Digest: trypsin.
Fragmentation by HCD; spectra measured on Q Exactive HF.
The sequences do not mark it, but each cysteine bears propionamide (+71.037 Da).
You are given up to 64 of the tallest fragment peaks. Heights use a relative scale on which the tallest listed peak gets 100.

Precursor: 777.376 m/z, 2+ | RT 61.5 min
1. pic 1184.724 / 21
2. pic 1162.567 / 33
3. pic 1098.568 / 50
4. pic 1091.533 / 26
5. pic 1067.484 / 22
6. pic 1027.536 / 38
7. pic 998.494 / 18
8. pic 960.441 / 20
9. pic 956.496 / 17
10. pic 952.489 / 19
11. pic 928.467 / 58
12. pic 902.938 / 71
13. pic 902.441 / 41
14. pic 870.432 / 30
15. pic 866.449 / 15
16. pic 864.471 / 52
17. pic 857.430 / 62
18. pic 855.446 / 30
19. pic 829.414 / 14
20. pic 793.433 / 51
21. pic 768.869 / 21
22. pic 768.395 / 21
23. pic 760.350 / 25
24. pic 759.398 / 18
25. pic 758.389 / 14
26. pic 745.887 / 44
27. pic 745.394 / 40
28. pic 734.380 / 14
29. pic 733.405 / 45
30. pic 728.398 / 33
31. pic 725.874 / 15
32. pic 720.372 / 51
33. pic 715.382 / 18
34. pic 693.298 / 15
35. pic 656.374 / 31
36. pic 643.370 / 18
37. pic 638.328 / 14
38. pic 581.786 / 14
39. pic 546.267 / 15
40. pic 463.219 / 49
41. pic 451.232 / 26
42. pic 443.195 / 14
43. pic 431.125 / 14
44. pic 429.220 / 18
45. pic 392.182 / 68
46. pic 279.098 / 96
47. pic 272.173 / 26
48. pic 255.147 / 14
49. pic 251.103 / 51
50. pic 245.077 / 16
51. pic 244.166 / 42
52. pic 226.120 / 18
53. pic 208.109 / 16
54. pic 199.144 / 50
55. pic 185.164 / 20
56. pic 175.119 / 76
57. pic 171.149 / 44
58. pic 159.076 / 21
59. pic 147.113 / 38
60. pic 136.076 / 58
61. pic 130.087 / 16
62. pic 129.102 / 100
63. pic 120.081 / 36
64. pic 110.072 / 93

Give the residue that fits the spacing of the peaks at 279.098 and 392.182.
The gap equals 113.084 and corresponds to leucine or isoleucine (L/I), which has a residue mass of 113.084.

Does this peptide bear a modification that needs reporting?
Yes, the peptide is modified: oxidation on M11.

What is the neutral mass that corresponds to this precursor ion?
The value is 1552.737 Da, the product of (m/z − 1.00728) and 2.

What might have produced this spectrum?
- DYIAYAHSTIM(ox)PR (0.99)

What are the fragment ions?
{"y1": 175.119, "y2": 272.173, "y6": 720.372, "y7": 857.430, "y7²⁺": 429.220, "y8": 928.467, "y9": 1091.533, "y9²⁺": 546.267, "y10": 1162.567, "y10²⁺": 581.786, "y11²⁺": 638.328, "b2": 279.098, "b3": 392.182, "b4": 463.219, "y2-NH3": 255.147, "y6-CH4SO": 656.374, "y7-CH4SO": 793.433, "y8-CH4SO": 864.471, "y9-CH4SO": 1027.536, "y10-CH4SO": 1098.568, "a2": 251.103, "precursor-NH3²⁺": 768.869, "imm(H)": 110.072, "imm(Y)": 136.076}

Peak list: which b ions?
b2, b3 and b4.

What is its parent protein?
DNA replication licensing factor MCM4 (MCM4, P33991), residues 689 to 701.

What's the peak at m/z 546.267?
m/z: 546.267 | Ion: y9²⁺ | Description: the last 9 residues (YAHSTIMPR), charge 2+

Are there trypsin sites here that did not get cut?
No missed sites.